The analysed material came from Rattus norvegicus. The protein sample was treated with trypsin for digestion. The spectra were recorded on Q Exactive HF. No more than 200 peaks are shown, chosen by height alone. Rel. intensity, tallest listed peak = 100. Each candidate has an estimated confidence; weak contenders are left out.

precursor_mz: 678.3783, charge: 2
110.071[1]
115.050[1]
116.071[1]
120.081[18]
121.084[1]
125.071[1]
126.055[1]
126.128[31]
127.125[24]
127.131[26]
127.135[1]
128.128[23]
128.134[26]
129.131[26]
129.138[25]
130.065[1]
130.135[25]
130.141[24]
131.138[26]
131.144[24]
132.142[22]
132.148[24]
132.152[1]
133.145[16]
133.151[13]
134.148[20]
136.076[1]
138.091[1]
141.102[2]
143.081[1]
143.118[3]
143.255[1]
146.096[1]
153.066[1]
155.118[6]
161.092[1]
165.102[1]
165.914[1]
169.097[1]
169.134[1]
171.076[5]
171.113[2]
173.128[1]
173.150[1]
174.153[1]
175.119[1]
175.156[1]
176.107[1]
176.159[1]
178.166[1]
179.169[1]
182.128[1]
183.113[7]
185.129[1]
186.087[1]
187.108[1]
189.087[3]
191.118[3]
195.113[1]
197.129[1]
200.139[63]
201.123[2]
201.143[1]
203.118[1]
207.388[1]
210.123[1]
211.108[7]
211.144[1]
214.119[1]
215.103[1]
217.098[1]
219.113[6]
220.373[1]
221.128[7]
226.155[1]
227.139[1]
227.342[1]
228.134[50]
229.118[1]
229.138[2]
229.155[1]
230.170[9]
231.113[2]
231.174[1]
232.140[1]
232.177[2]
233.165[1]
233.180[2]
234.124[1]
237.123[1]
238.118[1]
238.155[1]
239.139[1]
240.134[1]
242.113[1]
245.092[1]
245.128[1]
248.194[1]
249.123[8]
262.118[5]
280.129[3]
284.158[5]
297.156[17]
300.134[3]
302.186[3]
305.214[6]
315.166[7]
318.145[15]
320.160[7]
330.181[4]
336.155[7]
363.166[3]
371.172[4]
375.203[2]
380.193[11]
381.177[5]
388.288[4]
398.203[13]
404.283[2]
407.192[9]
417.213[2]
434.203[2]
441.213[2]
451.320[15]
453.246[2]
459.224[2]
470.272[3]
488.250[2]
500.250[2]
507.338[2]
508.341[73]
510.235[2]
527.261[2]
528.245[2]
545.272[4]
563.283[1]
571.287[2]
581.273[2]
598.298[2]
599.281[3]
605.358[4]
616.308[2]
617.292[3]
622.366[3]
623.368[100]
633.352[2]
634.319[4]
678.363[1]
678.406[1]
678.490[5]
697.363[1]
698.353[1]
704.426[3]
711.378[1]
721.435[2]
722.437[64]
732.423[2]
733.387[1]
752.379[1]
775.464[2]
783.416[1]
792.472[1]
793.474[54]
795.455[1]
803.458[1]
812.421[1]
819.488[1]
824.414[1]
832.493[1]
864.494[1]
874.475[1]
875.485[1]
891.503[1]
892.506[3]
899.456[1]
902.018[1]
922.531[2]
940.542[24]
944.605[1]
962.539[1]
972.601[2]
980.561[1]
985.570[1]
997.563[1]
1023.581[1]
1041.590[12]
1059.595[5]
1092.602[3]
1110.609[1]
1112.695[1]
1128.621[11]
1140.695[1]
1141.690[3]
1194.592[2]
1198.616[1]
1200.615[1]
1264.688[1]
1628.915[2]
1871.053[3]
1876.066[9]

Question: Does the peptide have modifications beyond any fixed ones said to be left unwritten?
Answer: Yes, the peptide carries a TMTpro tag on K10.

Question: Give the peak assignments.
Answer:
- 120.08: imm F
- 121.08: imm F isotope
- 126.13: tag reporter
- 127.13: tag reporter
- 127.13: tag reporter
- 127.14: tag reporter
- 128.13: tag reporter
- 128.13: tag reporter
- 129.13: tag reporter
- 129.14: tag reporter
- 130.14: tag reporter
- 130.14: tag reporter
- 131.14: tag reporter
- 131.14: tag reporter
- 132.14: tag reporter
- 132.15: tag reporter
- 132.15: tag reporter
- 133.15: tag reporter
- 133.15: tag reporter
- 134.15: tag reporter
- 143.12: internal AV-CO
- 161.09: internal ST-CO
- 171.08: internal ST-H2O
- 171.11: internal AV
- 173.13: internal LS-CO
- 183.11: internal LS-H2O
- 187.11: internal VD-CO
- 189.09: internal ST
- 191.12: internal FA-CO
- 200.14: a2
- 201.12: internal LS
- 201.14: a2 isotope
- 210.12: b2-H2O
- 211.11: b2-NH3
- 215.10: internal VD
- 219.11: internal FA
- 221.13: internal TF-CO
- 228.13: b2
- 229.14: b2 isotope
- 231.11: internal TF-H2O
- 249.12: internal TF
- 297.16: b3-H2O
- 305.21: intact tag
- 315.17: b3
- 318.15: internal STF-H2O
- 320.16: internal TFA
- 336.16: internal STF
- 398.20: b4-H2O
- 407.19: internal STFA
- 451.32: y1
- 508.34: y2
- 545.27: b5-H2O
- 563.28: b5
- 605.36: y3-H2O
- 616.31: b6-H2O
- 617.29: b6-NH3
- 623.37: y3
- 634.32: b6
- 704.43: y4-H2O
- 722.44: y4
- 733.39: b7
- 775.46: y5-H2O
- 793.47: y5
- 922.53: y6-H2O
- 940.54: y6
- 1023.58: y7-H2O
- 1041.59: y7
- 1110.61: y8-H2O
- 1128.62: y8

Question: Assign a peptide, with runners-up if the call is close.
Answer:
  NLSTFAVDGK(tmtpro) - 99%

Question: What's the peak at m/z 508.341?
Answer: The m/z 508.341 peak is y2, meaning the last 2 residues (GK), charge 1+.

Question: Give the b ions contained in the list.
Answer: b2, b3, b5, b6 and b7.

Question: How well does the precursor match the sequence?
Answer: The m/z calculates to 678.3781, so the error is +0.2 ppm.